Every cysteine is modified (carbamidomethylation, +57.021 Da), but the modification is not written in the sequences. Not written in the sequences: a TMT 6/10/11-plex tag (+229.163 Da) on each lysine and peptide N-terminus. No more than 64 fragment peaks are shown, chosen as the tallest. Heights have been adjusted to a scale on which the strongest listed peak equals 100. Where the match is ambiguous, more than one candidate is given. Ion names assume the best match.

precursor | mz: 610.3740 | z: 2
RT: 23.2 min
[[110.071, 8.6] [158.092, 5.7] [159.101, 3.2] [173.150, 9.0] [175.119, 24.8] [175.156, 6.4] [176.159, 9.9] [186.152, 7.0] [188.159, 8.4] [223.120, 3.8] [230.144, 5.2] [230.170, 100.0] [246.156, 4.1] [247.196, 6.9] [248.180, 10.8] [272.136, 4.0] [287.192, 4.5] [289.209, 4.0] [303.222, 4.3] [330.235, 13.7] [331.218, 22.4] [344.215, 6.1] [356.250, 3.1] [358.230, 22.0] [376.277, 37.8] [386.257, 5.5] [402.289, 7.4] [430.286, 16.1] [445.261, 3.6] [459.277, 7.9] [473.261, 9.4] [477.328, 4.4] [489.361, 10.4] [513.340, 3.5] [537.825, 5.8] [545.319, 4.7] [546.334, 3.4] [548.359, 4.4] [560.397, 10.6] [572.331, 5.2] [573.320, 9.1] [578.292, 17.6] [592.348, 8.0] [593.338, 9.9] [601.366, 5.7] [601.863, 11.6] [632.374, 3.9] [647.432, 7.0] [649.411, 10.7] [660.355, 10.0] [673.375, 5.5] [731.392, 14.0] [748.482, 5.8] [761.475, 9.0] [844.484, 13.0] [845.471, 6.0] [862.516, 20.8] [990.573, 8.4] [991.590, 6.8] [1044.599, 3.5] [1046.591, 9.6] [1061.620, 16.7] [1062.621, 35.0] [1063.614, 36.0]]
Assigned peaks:
376.277	y1 +K
489.361	y2 +L
560.397	y3 +A
647.432	y4 +S
761.475	y5 +N
862.516	y6 +T
358.230	b1 +Q
459.277	b2 +T
573.320	b3 +N
660.355	b4 +S
731.392	b5 +A
330.235	a1
601.366	precursor-H2O^2
601.863	precursor-NH3^2
230.170	intact tag
Shortlist: {"QTNSALK": "99%"}
Formula: C47[13C]8H96N12[15N]2O16; Mass error: -0.3 ppm; Backbone bonds with an ion: 6 of 6; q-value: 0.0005; Observed mass: 1218.733 Da; Order not fixed by the main ion series: none

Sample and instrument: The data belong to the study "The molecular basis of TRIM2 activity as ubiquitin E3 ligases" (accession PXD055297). Species in the dataset: Homo sapiens and Mus musculus. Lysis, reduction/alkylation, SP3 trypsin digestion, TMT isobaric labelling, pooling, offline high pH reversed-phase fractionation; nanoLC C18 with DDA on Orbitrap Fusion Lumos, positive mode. The peptides come from proteins digested with trypsin. These are HCD spectra.